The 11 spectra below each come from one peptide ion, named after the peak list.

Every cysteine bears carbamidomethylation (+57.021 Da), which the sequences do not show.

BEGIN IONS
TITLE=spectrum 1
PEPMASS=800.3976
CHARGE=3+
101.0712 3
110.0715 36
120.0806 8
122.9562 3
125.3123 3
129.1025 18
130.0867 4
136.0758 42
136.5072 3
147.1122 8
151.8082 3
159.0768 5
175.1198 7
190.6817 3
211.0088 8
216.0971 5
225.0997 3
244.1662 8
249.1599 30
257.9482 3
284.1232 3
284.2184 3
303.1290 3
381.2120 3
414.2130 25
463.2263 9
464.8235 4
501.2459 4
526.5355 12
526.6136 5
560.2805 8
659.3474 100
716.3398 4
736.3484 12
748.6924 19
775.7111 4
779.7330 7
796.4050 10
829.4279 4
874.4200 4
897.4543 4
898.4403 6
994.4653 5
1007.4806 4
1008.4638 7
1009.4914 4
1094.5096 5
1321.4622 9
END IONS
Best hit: LYHSSQLVGGEALM[+15.9949]THPVSGGSR (very likely, 90%)
Peak annotations:
- y7, 659.3474
- imm. Y, 136.0758
- imm. H, 110.0715
- a2, 249.1599
- b3, 414.2130
- y15^2+, 736.3484
- y8, 796.4050
- y5, 463.2263
- y1, 175.1198
- internal-SQ, 216.0971
- y9, 897.4543
- b6, 716.3398
- b7, 829.4279
- b4, 501.2459
- imm. Q, 101.0712
- internal-HS, 225.0997
- internal-SSQ, 303.1290

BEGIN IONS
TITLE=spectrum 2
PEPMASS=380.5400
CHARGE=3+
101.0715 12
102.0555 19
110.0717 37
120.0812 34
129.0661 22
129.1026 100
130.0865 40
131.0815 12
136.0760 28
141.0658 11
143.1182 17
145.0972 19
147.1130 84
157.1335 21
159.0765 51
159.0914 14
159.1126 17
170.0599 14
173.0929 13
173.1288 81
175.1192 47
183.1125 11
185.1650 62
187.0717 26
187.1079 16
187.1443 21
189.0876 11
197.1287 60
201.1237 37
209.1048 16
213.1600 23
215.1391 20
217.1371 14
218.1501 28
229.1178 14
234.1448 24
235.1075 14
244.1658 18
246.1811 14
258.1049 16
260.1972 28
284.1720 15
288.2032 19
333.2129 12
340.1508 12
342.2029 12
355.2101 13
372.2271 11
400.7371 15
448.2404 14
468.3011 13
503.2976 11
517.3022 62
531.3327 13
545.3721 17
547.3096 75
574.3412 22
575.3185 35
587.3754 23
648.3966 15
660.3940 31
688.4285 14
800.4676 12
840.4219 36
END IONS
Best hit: VSLDEQIAHK (near certain, 99%)
Peak annotations:
- y1-H2O, 129.1026
- y1, 147.1130
- y1-NH3, 130.0865
- imm. H, 110.0717
- y7, 840.4219
- imm. E, 102.0555
- a2, 159.1126
- b2, 187.1079
- y2, 284.1720
- y3, 355.2101
- imm. Q, 101.0715

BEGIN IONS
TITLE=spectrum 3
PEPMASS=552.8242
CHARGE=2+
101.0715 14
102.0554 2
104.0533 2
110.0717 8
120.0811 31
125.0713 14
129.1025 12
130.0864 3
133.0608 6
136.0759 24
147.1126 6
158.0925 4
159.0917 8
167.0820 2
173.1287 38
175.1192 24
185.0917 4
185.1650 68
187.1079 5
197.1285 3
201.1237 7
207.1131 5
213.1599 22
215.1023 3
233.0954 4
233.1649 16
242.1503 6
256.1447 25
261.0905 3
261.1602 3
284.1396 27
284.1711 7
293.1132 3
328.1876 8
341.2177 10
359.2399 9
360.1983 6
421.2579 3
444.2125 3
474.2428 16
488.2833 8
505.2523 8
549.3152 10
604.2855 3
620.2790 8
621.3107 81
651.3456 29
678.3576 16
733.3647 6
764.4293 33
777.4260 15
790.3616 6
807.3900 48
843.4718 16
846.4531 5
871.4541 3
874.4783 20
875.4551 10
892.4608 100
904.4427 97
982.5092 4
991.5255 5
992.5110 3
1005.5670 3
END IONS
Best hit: VLQLYEALR (near certain, 99%)
Peak annotations:
- a2, 185.1650
- y6, 764.4293
- y5, 651.3456
- imm. Y, 136.0759
- y1, 175.1192
- b2, 213.1599
- y7-H2O, 874.4783
- imm. Q, 101.0715
- y7-NH3, 875.4551
- b3, 341.2177
- y3, 359.2399
- y4, 488.2833
- y1-NH3, 158.0925
- y8, 1005.5670
- imm. E, 102.0554

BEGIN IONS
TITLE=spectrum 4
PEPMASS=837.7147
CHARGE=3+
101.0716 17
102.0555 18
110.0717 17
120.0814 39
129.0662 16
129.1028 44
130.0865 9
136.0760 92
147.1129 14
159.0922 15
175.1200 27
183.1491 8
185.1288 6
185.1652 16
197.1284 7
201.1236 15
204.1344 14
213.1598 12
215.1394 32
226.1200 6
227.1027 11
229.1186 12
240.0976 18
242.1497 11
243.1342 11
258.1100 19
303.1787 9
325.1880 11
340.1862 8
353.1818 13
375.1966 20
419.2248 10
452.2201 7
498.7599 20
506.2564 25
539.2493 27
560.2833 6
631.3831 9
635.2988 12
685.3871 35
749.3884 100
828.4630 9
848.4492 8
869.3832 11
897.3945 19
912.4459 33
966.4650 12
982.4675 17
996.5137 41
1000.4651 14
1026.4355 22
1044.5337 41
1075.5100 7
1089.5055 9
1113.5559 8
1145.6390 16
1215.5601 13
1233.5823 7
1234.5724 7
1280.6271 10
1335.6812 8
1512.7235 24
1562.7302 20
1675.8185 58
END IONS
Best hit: EQLSTM[+15.9949]TDDLQGTYYPLSGM[+15.9949]TK (very likely, 90%)
Peak annotations:
- y7, 749.3884
- imm. Y, 136.0760
- y1-H2O, 129.1028
- y7-CH4SO, 685.3871
- y8, 912.4459
- y5, 539.2493
- y7^2+, 375.1966
- b2, 258.1100
- a1, 102.0555
- b2-H2O, 240.0976
- imm. Q, 101.0716
- y1, 147.1129
- y11-H2O, 1215.5601
- b3-H2O, 353.1818
- y6-NH3, 635.2988
- y1-NH3, 130.0865
- y8-CH4SO, 848.4492
- y11, 1233.5823
- y9, 1075.5100
- y4, 452.2201

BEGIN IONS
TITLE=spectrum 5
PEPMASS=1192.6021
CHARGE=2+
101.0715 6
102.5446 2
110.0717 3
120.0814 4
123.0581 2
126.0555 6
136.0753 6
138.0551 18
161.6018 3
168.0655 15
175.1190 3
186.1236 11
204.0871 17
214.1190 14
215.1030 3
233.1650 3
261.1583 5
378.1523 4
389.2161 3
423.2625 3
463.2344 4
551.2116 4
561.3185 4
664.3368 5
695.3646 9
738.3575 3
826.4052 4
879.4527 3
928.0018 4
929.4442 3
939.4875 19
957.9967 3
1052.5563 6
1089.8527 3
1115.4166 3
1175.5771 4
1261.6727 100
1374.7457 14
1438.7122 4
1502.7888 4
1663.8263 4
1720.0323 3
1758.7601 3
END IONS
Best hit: LFQYTDNGALPYNGGVLCLLR (very likely, 90%)
Peak annotations:
- y11, 1261.6727
- internal-GGV, 214.1190
- y12, 1374.7457
- imm. Y, 136.0753
- imm. Q, 101.0715
- b2, 261.1583
- imm. F, 120.0814
- y14, 1502.7888
- y4, 561.3185
- b3, 389.2161
- a2, 233.1650
- y1, 175.1190

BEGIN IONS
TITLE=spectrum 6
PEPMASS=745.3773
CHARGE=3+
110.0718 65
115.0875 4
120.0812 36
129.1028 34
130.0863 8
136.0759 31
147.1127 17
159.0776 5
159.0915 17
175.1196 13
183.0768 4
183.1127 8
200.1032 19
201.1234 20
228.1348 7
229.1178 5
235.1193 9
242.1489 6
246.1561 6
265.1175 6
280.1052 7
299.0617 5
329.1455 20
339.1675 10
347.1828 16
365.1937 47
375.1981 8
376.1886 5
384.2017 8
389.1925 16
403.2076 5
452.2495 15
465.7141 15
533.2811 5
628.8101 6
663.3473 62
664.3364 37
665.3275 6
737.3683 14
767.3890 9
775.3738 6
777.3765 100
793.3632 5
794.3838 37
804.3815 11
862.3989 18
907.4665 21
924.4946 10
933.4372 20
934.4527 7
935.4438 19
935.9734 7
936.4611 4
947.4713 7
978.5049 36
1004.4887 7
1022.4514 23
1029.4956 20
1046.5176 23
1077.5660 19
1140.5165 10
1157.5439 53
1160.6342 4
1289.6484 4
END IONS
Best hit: LNHPAPHFNEVALMPNGTFK (near certain, 99%)
Peak annotations:
- b14-H2O^2+, 777.3765
- imm. H, 110.0718
- y6, 663.3473
- b10, 1157.5439
- b3, 365.1937
- y7, 794.3838
- b12^2+, 664.3364
- y9, 978.5049
- imm. F, 120.0812
- y1-H2O, 129.1028
- y8, 907.4665
- internal-EV-CO, 201.1234
- y10, 1077.5660
- y1, 147.1127
- b3-H2O, 347.1828
- y4, 452.2495
- b10-NH3, 1140.5165
- b7, 767.3890
- internal-HP, 235.1193
- b7-H2O^2+, 375.1981
- y1-NH3, 130.0863
- b7^2+, 384.2017
- b2, 228.1348
- b11^2+, 628.8101
- b5, 533.2811
- internal-HPAP, 403.2076
- internal-EV, 229.1178
- internal-GT, 159.0776

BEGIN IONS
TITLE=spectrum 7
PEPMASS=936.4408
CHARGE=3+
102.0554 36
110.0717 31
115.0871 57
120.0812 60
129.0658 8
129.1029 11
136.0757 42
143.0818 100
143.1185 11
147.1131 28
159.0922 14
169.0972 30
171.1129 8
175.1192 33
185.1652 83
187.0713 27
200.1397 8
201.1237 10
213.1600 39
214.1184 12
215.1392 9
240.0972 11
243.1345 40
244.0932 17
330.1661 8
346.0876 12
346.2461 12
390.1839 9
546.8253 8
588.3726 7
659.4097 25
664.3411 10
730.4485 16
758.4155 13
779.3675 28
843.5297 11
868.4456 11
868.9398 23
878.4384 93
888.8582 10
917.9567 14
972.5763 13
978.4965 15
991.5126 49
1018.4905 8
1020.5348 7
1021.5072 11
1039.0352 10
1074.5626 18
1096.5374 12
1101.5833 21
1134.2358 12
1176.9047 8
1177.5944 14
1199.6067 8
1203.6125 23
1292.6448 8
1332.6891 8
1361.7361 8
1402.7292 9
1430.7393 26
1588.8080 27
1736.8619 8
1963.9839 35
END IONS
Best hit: AAAGDDDDIDLFGEATEEELAALEAKK (near certain, 99%)
Peak annotations:
- b2, 143.0818
- imm. F, 120.0812
- a2, 115.0871
- imm. E, 102.0554
- y18, 1963.9839
- y1, 147.1131
- y15, 1588.8080
- y6, 659.4097
- internal-AGD, 244.0932
- y7, 730.4485
- y9, 972.5763
- internal-DDD, 346.0876
- b3, 214.1184
- y3, 346.2461
- y8, 843.5297
- y1-H2O, 129.1029
- y16^2+, 868.4456
- y19^2+, 1039.0352
- y13, 1402.7292
- y5, 588.3726

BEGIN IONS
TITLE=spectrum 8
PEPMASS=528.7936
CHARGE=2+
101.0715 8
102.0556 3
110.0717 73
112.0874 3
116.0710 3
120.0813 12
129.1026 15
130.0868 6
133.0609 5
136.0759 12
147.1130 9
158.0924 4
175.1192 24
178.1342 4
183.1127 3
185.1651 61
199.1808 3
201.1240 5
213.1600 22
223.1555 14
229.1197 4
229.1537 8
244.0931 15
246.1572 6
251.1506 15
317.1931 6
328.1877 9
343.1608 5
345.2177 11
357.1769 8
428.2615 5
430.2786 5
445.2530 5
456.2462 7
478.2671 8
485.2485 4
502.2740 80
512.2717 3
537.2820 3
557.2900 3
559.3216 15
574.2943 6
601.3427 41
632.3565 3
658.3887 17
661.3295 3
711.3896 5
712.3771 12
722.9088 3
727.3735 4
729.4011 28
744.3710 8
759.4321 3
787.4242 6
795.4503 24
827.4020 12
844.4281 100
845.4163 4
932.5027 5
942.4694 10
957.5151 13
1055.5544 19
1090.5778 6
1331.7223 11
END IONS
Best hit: VLDQVGQAAR (near certain, 99%)
Peak annotations:
- y8, 844.4281
- y5, 502.2740
- a2, 185.1651
- y6, 601.3427
- y7, 729.4011
- y1, 175.1192
- b2, 213.1600
- internal-DQ, 244.0931
- y9, 957.5151
- y7-NH3, 712.3771
- y8-NH3, 827.4020
- b3, 328.1877
- internal-LDQ, 357.1769
- imm. Q, 101.0715
- b4, 456.2462
- y3, 317.1931
- y2, 246.1572
- internal-DQV, 343.1608
- y4, 445.2530
- internal-LD-CO, 201.1240
- internal-LD, 229.1197
- y1-NH3, 158.0924
- y5-NH3, 485.2485
- imm. R-NH3, 112.0874

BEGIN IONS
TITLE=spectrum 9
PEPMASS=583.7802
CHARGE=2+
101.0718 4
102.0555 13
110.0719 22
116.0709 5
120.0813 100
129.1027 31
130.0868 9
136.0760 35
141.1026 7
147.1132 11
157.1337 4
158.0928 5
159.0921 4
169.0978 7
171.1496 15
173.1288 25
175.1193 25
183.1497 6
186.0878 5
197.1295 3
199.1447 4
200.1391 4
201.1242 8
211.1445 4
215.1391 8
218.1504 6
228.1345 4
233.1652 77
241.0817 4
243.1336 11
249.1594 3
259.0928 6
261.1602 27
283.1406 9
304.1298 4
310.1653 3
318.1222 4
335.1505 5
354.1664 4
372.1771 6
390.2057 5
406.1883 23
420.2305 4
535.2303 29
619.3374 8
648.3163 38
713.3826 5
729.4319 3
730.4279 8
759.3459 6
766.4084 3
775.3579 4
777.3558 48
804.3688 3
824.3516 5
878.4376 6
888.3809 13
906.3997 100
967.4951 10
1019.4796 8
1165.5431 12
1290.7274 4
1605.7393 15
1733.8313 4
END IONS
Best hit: FLEELEACR (near certain, 99%)
Peak annotations:
- imm. F, 120.0813
- y7, 906.3997
- a2, 233.1652
- y6, 777.3558
- y5, 648.3163
- y4, 535.2303
- b2, 261.1602
- y1, 175.1193
- y3, 406.1883
- imm. E, 102.0555
- y7-H2O, 888.3809
- internal-LE, 243.1336
- internal-LE-CO, 215.1391
- y8, 1019.4796
- y6-H2O, 759.3459
- internal-LEE, 372.1771
- internal-EE, 259.0928
- b3, 390.2057
- y1-NH3, 158.0928
- y2, 335.1505
- internal-EE-H2O, 241.0817
- internal-LEE-H2O, 354.1664
- y2-NH3, 318.1222

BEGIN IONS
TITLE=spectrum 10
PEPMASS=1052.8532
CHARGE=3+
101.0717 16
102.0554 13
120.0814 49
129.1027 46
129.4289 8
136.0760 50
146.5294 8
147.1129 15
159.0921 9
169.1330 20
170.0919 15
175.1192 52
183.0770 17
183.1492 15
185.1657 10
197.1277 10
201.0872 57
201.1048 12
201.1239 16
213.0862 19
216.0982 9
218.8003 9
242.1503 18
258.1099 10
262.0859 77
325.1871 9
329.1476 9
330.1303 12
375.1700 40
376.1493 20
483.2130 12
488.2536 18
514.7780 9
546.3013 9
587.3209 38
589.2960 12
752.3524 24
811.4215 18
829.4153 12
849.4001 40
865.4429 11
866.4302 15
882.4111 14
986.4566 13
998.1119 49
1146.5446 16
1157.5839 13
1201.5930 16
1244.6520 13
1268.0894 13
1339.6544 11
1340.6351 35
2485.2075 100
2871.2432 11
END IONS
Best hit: NM[+15.9949]LIVPTLEELQSFGEPDYVIYNAGEAK (very likely, 90%)
Peak annotations:
- b2, 262.0859
- imm. Y, 136.0760
- imm. F, 120.0814
- y1-H2O, 129.1027
- b3, 375.1700
- b5, 587.3209
- y7, 752.3524
- internal-PDY, 376.1493
- b4, 488.2536
- y2-NH3, 201.1239
- imm. Q, 101.0717
- y1, 147.1129
- imm. E, 102.0554
- y6, 589.2960
- y12, 1339.6544
- y8, 865.4429
- internal-AGE, 258.1099
- internal-AGEA, 329.1476

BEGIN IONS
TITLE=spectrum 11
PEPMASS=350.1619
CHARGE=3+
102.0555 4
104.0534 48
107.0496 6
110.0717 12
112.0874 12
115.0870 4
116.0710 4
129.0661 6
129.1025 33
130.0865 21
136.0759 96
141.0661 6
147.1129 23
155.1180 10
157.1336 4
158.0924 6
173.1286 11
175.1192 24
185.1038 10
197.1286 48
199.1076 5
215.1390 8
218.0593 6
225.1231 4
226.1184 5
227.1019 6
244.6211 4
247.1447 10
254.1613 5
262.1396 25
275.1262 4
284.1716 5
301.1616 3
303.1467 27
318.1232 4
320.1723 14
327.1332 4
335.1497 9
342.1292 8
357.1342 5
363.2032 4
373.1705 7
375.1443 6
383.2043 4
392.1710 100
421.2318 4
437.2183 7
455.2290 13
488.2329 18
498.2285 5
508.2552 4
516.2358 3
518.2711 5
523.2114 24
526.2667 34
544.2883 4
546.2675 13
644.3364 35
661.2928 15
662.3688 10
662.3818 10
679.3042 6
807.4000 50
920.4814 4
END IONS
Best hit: KYYAMGCR (near certain, 99%)
Peak annotations:
- y3, 392.1710
- imm. Y, 136.0759
- imm. M, 104.0534
- b4, 526.2667
- y1, 175.1192
- y4, 523.2114
- b3, 455.2290
- imm. R-NH3, 112.0874
- y2, 335.1497
- b3-H2O, 437.2183
- internal-GC, 218.0593
- y1-NH3, 158.0924
- y3-NH3, 375.1443
- b4-H2O, 508.2552
- y2-NH3, 318.1232
- internal-YY, 327.1332

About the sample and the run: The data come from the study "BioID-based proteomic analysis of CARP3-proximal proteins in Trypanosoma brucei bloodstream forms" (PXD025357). Source species: Trypanosoma brucei. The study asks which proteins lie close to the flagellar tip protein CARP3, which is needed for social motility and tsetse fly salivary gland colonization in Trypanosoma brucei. Protein cleavage by trypsin. The mass spectrometer was Q Exactive. The software merged each recognised isotope cluster into one peak at charge 1.